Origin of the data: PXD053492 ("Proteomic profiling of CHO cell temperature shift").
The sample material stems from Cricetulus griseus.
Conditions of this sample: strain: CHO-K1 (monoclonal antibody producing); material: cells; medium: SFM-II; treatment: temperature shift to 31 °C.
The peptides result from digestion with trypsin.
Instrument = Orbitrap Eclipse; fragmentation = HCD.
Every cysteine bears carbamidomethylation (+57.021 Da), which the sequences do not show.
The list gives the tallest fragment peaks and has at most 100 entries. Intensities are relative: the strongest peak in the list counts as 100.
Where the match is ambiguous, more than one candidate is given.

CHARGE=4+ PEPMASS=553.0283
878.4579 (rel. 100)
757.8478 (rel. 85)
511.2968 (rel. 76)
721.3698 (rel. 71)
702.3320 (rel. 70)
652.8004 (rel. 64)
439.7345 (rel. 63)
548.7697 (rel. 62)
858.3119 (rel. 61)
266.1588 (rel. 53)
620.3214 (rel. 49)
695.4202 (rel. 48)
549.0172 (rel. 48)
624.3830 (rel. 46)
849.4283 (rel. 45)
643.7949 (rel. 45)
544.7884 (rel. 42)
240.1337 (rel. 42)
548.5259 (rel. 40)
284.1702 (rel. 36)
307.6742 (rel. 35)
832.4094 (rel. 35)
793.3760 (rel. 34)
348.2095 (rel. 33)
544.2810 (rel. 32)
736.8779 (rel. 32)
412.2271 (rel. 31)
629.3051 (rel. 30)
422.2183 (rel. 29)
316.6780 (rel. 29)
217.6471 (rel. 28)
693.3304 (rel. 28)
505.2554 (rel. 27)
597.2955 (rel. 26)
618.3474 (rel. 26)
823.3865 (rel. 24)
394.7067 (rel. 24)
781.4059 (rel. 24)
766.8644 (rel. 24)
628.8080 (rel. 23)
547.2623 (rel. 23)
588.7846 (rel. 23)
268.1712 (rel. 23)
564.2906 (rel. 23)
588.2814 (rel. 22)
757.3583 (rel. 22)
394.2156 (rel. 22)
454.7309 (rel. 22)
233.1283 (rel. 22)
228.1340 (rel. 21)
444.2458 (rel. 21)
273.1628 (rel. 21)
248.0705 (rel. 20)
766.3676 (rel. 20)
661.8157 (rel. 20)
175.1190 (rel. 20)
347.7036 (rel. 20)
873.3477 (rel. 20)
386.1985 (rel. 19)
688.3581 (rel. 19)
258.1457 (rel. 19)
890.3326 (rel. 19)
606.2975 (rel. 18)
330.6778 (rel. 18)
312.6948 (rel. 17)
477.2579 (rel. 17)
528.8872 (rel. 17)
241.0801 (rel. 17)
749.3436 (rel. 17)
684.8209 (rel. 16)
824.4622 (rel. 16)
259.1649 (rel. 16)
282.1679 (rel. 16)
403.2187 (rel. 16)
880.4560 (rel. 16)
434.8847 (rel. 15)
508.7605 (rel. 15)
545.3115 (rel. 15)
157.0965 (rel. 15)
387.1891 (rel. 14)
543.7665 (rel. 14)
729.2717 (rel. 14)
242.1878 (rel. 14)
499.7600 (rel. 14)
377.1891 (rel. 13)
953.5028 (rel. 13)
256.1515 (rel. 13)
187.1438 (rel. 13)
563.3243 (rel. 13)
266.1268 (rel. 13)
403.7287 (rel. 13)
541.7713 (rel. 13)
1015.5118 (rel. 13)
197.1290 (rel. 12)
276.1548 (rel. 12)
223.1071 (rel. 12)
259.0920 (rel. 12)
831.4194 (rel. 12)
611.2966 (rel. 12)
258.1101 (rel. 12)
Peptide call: LKKEDQQQEEEEALVQHK
Match confidence: near certain, 99%
Theoretical neutral mass: 2208.1022 Da
Precursor mass error: -8.2 ppm
Backbone bonds with an ion: 11 of 17
Observed mass: 2208.084 Da
Order not fixed by the main ion series: L1-K2, K3-D5, H17-K18
Peak labels: 242.1878 b2, 256.1515 y4^2+, 284.1702 y2, 307.6742 b5^2+, 312.6948 y5^2+, 348.2095 y6^2+, 394.2156 y3-H2O, 403.7287 y7-H2O^2+, 412.2271 y3, 477.2579 y8^2+, 499.7600 b8^2+, 511.2968 y4, 541.7713 y9^2+, 548.5259 precursor-H2O^4+, 548.7697 precursor-NH3^4+, 549.0172 precursor-NH3^4+ iso1, 564.2906 b9^2+, 597.2955 y10-H2O^2+, 606.2975 y10^2+, 624.3830 y5, 628.8080 b10^2+, 629.3051 b10^2+ iso1, 661.8157 y11-NH3^2+, 684.8209 b11-NH3^2+, 693.3304 b11^2+, 695.4202 y6, 749.3436 b12-NH3^2+, 757.8478 b12^2+, 793.3760 b13^2+, 824.4622 y7, 953.5028 y8
Apparently also in the isolation window: HKPVTNQVECHPYLTQEK, charge 4, m/z 552.77; its peaks: 266.1588 b2, 276.1548 y2, 618.3474 y5, 781.4059 y6, 878.4579 y7, 1015.5118 y8